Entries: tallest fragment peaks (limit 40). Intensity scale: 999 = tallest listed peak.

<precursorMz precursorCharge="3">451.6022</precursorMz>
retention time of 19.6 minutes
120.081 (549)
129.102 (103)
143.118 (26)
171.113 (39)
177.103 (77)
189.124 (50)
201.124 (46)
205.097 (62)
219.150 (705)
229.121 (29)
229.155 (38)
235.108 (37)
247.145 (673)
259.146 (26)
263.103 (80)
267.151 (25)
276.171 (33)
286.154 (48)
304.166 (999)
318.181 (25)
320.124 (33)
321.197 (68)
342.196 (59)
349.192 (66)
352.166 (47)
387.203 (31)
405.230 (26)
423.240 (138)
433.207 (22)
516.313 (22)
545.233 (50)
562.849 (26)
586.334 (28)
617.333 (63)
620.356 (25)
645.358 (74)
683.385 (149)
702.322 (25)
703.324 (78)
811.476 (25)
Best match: LDSLIKPPGSLGR, probability 0.90
Monoisotopic mass: 1351.7823 Da
Matched intensity: 8%
Residues whose order the peaks leave open: S3-I5, P8-R13
Fragment matches:
  683.385 y(7)
  342.196 y(7)++
  201.124 a(2)
  229.121 b(2)
  586.334 y(6)
  562.849 y(11)++
  620.356 y(12)++
  811.476 y(8)

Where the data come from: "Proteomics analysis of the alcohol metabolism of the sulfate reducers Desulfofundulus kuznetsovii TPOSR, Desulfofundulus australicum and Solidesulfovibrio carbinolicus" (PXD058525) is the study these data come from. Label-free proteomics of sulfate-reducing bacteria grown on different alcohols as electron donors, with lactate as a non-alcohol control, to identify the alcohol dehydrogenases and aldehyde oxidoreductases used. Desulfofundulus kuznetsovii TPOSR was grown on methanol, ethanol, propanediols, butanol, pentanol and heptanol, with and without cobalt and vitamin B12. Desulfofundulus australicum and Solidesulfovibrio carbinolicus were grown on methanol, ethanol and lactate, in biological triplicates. Sample details: organism: Desulfofundulus kuznetsovii; strain: TPOSR; material: cells; genotype: wild type; treatment: electron donor: lactate (control); dose: 20 mM; time: mid-exponential phase; setting: 55 °C. Enzymatic digestion was performed using trypsin. Recorded with HCD fragmentation (instrument: Orbitrap Exploris 480).